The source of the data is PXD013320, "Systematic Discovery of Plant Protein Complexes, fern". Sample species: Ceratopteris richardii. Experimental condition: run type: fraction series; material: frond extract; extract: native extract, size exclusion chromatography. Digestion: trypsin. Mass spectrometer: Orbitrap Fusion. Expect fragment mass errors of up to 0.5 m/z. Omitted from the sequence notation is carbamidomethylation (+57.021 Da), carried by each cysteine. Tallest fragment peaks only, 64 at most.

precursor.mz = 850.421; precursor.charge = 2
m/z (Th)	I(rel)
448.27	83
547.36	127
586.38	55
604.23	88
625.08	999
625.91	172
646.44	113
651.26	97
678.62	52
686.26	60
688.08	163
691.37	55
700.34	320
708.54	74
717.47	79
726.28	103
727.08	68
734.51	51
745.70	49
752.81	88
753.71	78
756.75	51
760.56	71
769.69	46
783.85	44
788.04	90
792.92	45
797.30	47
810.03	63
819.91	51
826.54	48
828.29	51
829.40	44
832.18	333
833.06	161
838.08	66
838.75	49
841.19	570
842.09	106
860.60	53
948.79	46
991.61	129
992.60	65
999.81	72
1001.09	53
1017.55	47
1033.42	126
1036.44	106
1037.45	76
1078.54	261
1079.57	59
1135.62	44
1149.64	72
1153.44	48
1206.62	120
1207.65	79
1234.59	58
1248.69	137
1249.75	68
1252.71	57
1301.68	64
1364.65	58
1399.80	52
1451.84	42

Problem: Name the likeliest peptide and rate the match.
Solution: TFSGTGASMDVVVSSVR (prob. 99%)

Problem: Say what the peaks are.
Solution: p-H2O²⁺ at 841.19; y10 at 1078.54; y9 at 991.61; y5 at 547.36; y12 at 1206.62; y6 at 646.44; b11-H2O at 1036.44; y15²⁺ at 726.28; b7-H2O at 604.23; y4 at 448.27; y12 iso1 at 1207.65; b11-H2O iso1 at 1037.45; y11 at 1149.64; y9 iso1 at 992.60; y10 iso1 at 1079.57; b13-H2O at 1234.59; y14 at 1364.65; b13 at 1252.71; b8-H2O at 691.37; y8 at 860.60; b12 at 1153.44; b12-H2O at 1135.62; y15 at 1451.84

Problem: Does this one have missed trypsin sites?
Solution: It has none.

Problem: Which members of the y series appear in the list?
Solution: y4, y5, y6, y8, y9, y10, y11, y12, y14 and y15.

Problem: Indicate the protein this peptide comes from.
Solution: 2-isopropylmalate synthase (KP509_03G094500, A0A8T2V5S8), residues 580 to 596.

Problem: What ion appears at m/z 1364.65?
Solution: The identity of the m/z 1364.65 peak is y14: the last 14 residues (GTGASMDVVVSSVR), charge 1+.